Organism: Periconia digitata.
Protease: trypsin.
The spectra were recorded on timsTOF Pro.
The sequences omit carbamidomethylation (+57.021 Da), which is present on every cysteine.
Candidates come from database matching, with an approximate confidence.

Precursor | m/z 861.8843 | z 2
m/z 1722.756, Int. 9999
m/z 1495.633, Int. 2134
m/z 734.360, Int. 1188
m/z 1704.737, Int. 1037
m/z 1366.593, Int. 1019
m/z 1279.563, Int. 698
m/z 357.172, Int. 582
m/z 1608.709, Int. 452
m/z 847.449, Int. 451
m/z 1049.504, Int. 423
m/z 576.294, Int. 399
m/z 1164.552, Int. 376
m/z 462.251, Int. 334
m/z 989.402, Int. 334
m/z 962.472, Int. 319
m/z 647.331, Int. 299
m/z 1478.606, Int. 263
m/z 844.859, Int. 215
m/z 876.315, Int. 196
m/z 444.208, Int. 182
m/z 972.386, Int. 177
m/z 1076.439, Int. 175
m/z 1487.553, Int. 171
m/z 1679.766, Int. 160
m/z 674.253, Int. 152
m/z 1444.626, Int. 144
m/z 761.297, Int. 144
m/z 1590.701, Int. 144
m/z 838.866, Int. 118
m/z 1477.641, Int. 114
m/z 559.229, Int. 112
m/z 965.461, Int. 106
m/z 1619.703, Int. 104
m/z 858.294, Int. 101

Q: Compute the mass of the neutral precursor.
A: 1721.754 Da [(m/z − 1.00728) × 2].

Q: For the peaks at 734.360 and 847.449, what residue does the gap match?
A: The difference is 113.089, which corresponds to leucine or isoleucine (L/I), residue mass 113.084.

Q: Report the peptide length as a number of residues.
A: Its length is 16 residues.

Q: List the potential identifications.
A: NIESDDSDLSANSIDK
P(correct): 99%

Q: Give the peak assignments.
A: b3 at 357.172, b4 at 444.208, y4 at 462.251, b5 at 559.229, y5 at 576.294, y6 at 647.331, b6 at 674.253, y7 at 734.360, b7 at 761.297, y8 at 847.449, b8-H2O at 858.294, b8 at 876.315, y9 at 962.472, b9-NH3 at 972.386, b9 at 989.402, y10 at 1049.504, b10 at 1076.439, y11 at 1164.552, y12 at 1279.563, y13 at 1366.593, b14-NH3 at 1444.626, y14-H2O at 1477.641, y14-NH3 at 1478.606, y14 at 1495.633, y15-H2O at 1590.701, y15 at 1608.709, precursor at 1722.756

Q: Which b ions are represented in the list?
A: b3, b4, b5, b6, b7, b8, b9 and b10.